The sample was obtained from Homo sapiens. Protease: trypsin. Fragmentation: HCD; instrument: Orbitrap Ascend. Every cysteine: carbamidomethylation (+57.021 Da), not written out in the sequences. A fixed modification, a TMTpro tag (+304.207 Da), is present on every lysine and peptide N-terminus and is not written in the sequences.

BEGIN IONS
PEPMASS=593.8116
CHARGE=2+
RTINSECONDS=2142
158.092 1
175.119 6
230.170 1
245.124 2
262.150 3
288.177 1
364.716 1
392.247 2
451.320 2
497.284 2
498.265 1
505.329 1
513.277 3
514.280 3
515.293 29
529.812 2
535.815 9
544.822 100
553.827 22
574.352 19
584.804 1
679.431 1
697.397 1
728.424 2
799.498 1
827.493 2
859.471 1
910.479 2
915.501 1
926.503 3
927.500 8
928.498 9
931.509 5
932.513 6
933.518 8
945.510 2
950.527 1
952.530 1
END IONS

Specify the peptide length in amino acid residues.
It contains 8 residues.

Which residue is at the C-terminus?
Arginine (R)

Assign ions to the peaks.
175.119 is y1, 262.150 is y2, 515.293 is y5, 392.247 is b1, 505.329 is b2, 158.092 is y1-NH3, 245.124 is y2-NH3, 497.284 is y5-H2O, 498.265 is y5-NH3, 697.397 is y7-H3PO4, 574.352 is b3-H3PO4, 728.424 is b5-H3PO4, 827.493 is b6-H3PO4, 544.822 is p-H3PO4 2+, 584.804 is p-H2O 2+

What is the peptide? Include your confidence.
SLS[+79.9663]PGVSR
Confidence: 99%

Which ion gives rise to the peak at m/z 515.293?
It is y5 at m/z 515.293: the last 5 residues (PGVSR), charge 1+.

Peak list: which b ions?
b1 and b2.